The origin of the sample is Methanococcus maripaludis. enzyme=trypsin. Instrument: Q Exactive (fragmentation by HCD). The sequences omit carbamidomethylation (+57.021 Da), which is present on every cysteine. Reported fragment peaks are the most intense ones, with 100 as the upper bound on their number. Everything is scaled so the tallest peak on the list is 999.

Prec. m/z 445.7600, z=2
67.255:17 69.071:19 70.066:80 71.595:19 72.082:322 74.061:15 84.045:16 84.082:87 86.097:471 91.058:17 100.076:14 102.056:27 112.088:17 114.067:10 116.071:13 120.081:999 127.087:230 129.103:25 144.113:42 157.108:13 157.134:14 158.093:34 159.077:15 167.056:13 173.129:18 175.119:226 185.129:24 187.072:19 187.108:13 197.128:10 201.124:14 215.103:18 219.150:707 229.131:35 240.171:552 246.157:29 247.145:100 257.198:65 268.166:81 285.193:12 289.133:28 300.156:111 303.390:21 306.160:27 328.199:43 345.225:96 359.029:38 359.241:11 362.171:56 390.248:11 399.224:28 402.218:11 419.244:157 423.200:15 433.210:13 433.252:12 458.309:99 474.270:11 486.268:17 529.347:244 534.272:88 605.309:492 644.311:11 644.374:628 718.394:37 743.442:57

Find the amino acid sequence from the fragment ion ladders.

The precursor at m/z 445.7600 with charge 2+ has a neutral mass of 889.505 Da.

Beginning at water plus a proton (19.018), read the y ions from the C-terminus:
y1 175.119: +156.101 = R
y2 246.157: +71.038 = A
y3 345.225: +99.068 = V
y4 458.309: +113.084 = L/I
y5 529.347: +71.038 = A
y6 644.374: +115.027 = D
y7 743.442: +99.068 = V
Subtract the last y ion from the whole peptide (MH+): 147.07 = F

The b-ion series, read from the N-terminus, with a start of 1.007 (one proton):
b2 247.145: +246.138 = possibly F + V
b3 362.171: +115.026 = D
b4 433.210: +71.039 = A

Assigned peptide FVDAIVAR, theoretical mass 889.502 Da. Caveat: nothing in these steps tells L from I.

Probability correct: 99%
What each peak is: 175.119: y_1+, 246.157: y_2+, 345.225: y_3+, 458.309: y_4+, 529.347: y_5+, 644.374: y_6+, 743.442: y_7+, 247.145: b_2+, 362.171: b_3+, 433.210: b_4+, 157.108: y_1-H2O+, 158.093: y_1-NH3+, 328.199: y_3-NH3+, 219.150: a_2+, 157.134: int AI-CO, 159.077: int DA-CO, 185.129: int AI, 187.072: int DA, 187.108: int VD-CO, 215.103: int VD, 300.156: int DAI, 399.224: int VDAI, 72.082: immonium V, 86.097: immonium L/I, 112.088: immonium R-NH3, 120.081: immonium F